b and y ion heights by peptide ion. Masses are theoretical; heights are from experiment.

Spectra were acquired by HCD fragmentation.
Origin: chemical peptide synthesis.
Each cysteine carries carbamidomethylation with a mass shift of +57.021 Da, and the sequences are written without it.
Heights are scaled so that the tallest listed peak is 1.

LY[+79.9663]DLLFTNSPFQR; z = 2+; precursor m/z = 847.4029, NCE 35
175.119 0.09 y(1),
303.178 0.01 y(2),
357.121 0.19 b(2),
472.148 1.00 b(3),
547.299 0.13 y(4),
585.232 0.15 b(4),
634.331 0.10 y(5),
748.374 0.12 y(6),
849.421 0.38 y(7),
996.490 0.62 y(8),
1109.574 0.33 y(9),
1222.658 0.09 y(10),
1337.685 0.10 y(11)

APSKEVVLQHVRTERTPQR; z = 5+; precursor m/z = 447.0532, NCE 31
169.097 0.04 b(2),
175.119 0.12 y(1),
329.193 0.04 y(5)²⁺,
381.551 0.02 y(9)³⁺,
400.230 0.02 y(3),
427.237 0.13 y(10)³⁺,
444.238 0.04 y(7)²⁺,
469.924 0.39 y(11)³⁺,
501.278 0.03 y(4),
507.618 1.00 y(12)³⁺,
513.267 0.03 b(5),
522.289 0.02 y(8)²⁺,
540.641 0.55 y(13)³⁺,
545.306 0.03 b(10)²⁺,
571.823 0.01 y(9)²⁺,
573.664 0.28 y(14)³⁺,
611.343 0.06 b(16)³⁺,
612.335 0.08 b(6),
616.678 0.53 y(15)³⁺,
659.376 0.16 y(16)³⁺,
686.380 0.01 b(18)³⁺,
688.387 0.25 y(17)³⁺,
711.404 0.03 b(7),
760.924 0.01 y(12)²⁺,
859.992 0.01 y(14)²⁺

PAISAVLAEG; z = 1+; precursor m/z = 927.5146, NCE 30
169.097 0.45 b(2),
282.181 0.63 b(3),
369.213 0.26 b(4),
440.250 1.00 b(5),
539.319 0.99 b(6),
652.403 0.32 b(7),
723.440 0.18 b(8),
852.483 0.09 b(9)

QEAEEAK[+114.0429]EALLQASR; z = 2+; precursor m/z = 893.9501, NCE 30
175.119 0.09 y(1),
258.108 0.22 b(2),
262.151 0.14 y(2),
329.146 0.14 b(3),
333.188 0.37 y(3),
458.188 0.10 b(4),
461.247 0.50 y(4),
565.320 0.07 y(9)²⁺,
574.331 0.57 y(5),
587.231 0.06 b(5),
600.838 0.12 y(10)²⁺,
658.268 0.05 b(6),
665.360 0.06 y(11)²⁺,
687.415 0.38 y(6),
729.881 0.05 y(12)²⁺,
758.452 0.65 y(7),
765.400 0.13 y(13)²⁺,
829.921 0.02 y(14)²⁺,
887.495 1.00 y(8),
900.406 0.05 b(7),
1029.448 0.02 b(8),
1100.485 0.03 b(9),
1129.632 0.57 y(9),
1200.670 0.56 y(10),
1213.570 0.03 b(10),
1326.654 0.03 b(11),
1329.712 0.30 y(11),
1458.755 0.16 y(12),
1529.792 0.16 y(13)

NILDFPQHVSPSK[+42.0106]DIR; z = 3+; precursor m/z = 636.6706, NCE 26
228.134 0.18 b(2),
288.203 0.10 y(2),
341.218 0.04 b(3),
456.245 0.02 b(4),
540.793 0.04 y(9)²⁺,
653.349 0.24 y(11)²⁺,
726.883 0.29 y(12)²⁺,
757.420 0.06 y(6),
784.397 0.30 y(13)²⁺,
840.939 1.00 y(14)²⁺,
844.452 0.15 y(7),
943.521 0.05 y(8),
1080.580 0.04 y(9)

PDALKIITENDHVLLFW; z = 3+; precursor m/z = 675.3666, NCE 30
205.097 1.00 y(1),
213.087 0.07 b(2),
284.124 0.17 b(3),
352.166 0.49 y(2),
397.208 0.15 b(4),
465.250 0.01 y(3),
525.303 0.09 b(5),
605.819 0.04 b(11)²⁺,
638.387 0.11 b(6),
674.349 0.67 b(12)²⁺,
723.883 0.73 b(13)²⁺,
751.471 0.08 b(7),
780.425 0.91 b(14)²⁺,
814.461 0.02 y(6),
836.967 0.51 b(15)²⁺,
852.519 0.02 b(8),
910.501 0.08 b(16)²⁺,
981.562 0.02 b(9),
1210.631 0.07 b(11)

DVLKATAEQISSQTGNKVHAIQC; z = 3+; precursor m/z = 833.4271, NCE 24
179.048 0.36 y(1),
215.103 0.42 b(2),
307.107 0.95 y(2),
328.187 0.23 b(3),
420.191 0.27 y(3),
456.282 0.09 b(4),
478.756 0.12 b(9)²⁺,
491.228 0.20 y(4),
513.761 0.08 y(9)²⁺,
527.319 0.25 b(5),
535.298 0.09 b(10)²⁺,
564.285 0.09 y(10)²⁺,
578.814 0.16 b(11)²⁺,
628.287 0.27 y(5),
671.830 0.11 y(12)²⁺,
699.404 0.08 b(7),
715.346 0.19 y(13)²⁺,
727.356 0.09 y(6),
736.883 0.16 b(14)²⁺,
771.888 0.03 y(14)²⁺,
822.415 0.14 b(16)²⁺,
835.918 0.08 y(15)²⁺,
855.451 0.08 y(7),
886.463 0.03 b(17)²⁺,
900.439 0.12 y(16)²⁺,
935.997 0.39 b(18)²⁺,
956.505 0.23 b(9),
969.493 0.05 y(8),
986.481 0.48 y(18)²⁺,
1004.527 0.39 b(19)²⁺,
1022.000 0.81 y(19)²⁺,
1026.515 0.22 y(9),
1040.045 0.34 b(20)²⁺,
1069.589 0.12 b(10),
1086.047 0.36 y(20)²⁺,
1096.587 1.00 b(21)²⁺,
1127.563 0.16 y(10),
1142.589 0.12 y(21)²⁺,
1156.621 0.08 b(11),
1160.616 0.17 b(22)²⁺,
1255.621 0.03 y(11),
1342.653 0.08 y(12),
1429.685 0.09 y(13)

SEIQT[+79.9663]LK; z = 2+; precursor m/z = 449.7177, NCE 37
147.113 0.69 y(1),
217.082 1.00 b(2),
260.197 0.41 y(2),
441.211 0.04 y(3),
682.354 0.18 y(5)

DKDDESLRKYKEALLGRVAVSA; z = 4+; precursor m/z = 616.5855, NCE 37
177.087 1.00 y(2),
244.129 0.19 b(2),
359.156 0.19 b(3),
474.183 0.11 b(4),
502.300 0.02 y(14)³⁺,
503.251 0.04 b(12)³⁺,
526.930 0.07 b(13)³⁺,
564.625 0.11 b(14)³⁺,
625.804 0.08 b(10)²⁺,
659.383 0.66 y(7),
673.360 0.20 b(17)³⁺,
689.852 0.14 b(11)²⁺,
706.383 0.11 b(18)³⁺,
730.062 0.33 b(19)³⁺,
740.738 0.08 y(20)³⁺,
763.085 0.09 b(20)³⁺,
772.468 0.66 y(8),
783.436 0.03 y(21)³⁺,
789.892 0.07 b(13)²⁺,
846.434 0.09 b(14)²⁺,
885.552 0.19 y(9),
956.589 0.11 y(10),
1085.631 0.05 y(11),
1087.538 0.03 b(9),
1094.590 0.09 b(19)²⁺

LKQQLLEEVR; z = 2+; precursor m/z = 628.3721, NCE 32
175.119 0.28 y(1),
242.186 0.32 b(2),
274.187 0.29 y(2),
370.245 0.23 b(3),
379.724 0.01 y(6)²⁺,
403.230 0.13 y(3),
498.303 0.04 b(4),
507.783 0.03 y(8)²⁺,
532.273 0.26 y(4),
571.830 0.47 y(9)²⁺,
611.388 0.05 b(5),
645.357 0.41 y(5),
724.472 0.02 b(6),
758.441 0.41 y(6),
853.514 0.02 b(7),
886.499 0.57 y(7),
982.557 0.03 b(8),
1014.558 1.00 y(8),
1142.653 0.03 y(9)